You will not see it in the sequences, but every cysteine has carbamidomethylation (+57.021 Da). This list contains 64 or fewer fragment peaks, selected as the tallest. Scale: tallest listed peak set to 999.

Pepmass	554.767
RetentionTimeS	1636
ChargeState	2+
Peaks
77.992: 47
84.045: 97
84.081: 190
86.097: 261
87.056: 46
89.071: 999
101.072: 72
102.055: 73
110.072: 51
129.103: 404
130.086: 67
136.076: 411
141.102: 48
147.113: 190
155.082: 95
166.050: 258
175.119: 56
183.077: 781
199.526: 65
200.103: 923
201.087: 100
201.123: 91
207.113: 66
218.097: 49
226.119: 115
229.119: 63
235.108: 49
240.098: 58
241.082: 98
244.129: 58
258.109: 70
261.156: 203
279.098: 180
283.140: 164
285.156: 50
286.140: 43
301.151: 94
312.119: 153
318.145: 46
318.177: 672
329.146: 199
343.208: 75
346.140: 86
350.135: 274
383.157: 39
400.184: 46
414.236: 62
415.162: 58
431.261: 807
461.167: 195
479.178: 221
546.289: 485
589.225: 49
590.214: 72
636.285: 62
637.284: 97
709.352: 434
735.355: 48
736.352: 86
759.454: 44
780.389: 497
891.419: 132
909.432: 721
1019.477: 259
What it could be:
1. AQEAYDIGNK	99%
Mods: none; Calculated monoisotopic mass: 1107.5197 Da; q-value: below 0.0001; Protein: Uncharacterized protein (TPHV1_510029, A0A0B7GZA2); Protein positions: 42-51; Neutral mass: 1107.519 Da
Annotated peaks:
84.045 immonium E-H2O
84.081 immonium K-NH3
86.097 immonium L/I
87.056 immonium N
101.072 immonium Q
102.055 immonium E
129.103 y1-H2O
130.086 y1-NH3
136.076 immonium Y
147.113 y1
183.077 b2-NH3
200.103 b2
201.087 int. EA
201.123 int. DI-CO
207.113 int. AY-CO
229.119 int. DI
235.108 int. AY
240.098 int. QE-H2O
244.129 y2-NH3
258.109 int. QE
261.156 y2
279.098 int. YD
285.156 int. IGN
286.140 int. DIG
301.151 a3
312.119 b3-NH3
318.177 y3
329.146 b3
350.135 int. AYD
383.157 b4-NH3
400.184 b4
414.236 y4-NH3
431.261 y4
479.178 int. EAYD
546.289 y5
709.352 y6
780.389 y7
891.419 y8-H2O
909.432 y8
1019.477 y9-H2O

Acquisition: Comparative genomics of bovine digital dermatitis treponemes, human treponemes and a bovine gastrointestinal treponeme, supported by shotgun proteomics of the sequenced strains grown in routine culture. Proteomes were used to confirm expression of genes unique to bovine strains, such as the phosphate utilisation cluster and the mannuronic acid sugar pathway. Recorded for this sample: organism: Treponema phagedenis; material: cell pellet. Proteins were subjected to digestion with trypsin. Recorded on Q Exactive.